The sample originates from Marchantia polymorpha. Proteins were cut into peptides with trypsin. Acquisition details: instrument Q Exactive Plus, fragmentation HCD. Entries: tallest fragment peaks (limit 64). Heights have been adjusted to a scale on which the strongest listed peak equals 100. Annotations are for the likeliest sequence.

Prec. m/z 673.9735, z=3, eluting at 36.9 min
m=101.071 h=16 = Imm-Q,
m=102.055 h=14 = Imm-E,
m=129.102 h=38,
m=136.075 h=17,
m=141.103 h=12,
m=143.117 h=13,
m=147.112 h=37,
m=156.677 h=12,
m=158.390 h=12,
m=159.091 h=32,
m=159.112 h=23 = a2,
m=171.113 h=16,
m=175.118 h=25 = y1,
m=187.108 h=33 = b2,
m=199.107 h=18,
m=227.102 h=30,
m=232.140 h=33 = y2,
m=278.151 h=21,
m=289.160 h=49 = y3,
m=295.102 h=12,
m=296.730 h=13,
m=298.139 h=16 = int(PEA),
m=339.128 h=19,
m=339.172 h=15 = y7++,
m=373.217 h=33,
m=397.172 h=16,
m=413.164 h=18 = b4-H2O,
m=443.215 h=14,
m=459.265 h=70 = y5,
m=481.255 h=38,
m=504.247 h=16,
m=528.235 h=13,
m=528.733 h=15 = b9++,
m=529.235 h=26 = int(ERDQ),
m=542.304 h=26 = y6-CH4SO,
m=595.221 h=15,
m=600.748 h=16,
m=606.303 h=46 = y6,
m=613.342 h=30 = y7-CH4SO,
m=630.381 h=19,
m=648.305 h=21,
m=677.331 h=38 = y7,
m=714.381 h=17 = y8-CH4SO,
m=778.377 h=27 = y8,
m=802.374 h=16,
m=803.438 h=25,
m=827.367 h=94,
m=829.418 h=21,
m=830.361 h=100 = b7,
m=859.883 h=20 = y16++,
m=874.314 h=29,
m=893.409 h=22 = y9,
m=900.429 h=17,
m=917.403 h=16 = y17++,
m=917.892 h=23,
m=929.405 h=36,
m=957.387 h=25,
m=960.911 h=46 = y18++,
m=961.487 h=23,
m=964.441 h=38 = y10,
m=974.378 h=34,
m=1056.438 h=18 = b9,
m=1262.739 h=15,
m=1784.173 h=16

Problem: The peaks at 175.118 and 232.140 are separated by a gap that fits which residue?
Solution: The spacing comes out at 57.022. That corresponds to glycine (G), residue mass 57.021.

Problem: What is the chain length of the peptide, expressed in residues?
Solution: Residues: 19.

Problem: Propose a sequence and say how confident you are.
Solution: VSDERDQPEADTAM(+15.99)GLGGR (99%)

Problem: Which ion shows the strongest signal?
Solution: Ion b7 is the peak at m/z 830.361: the first 7 residues (VSDERDQ), charge 1+.

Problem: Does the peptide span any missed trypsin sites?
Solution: 1 (after R5).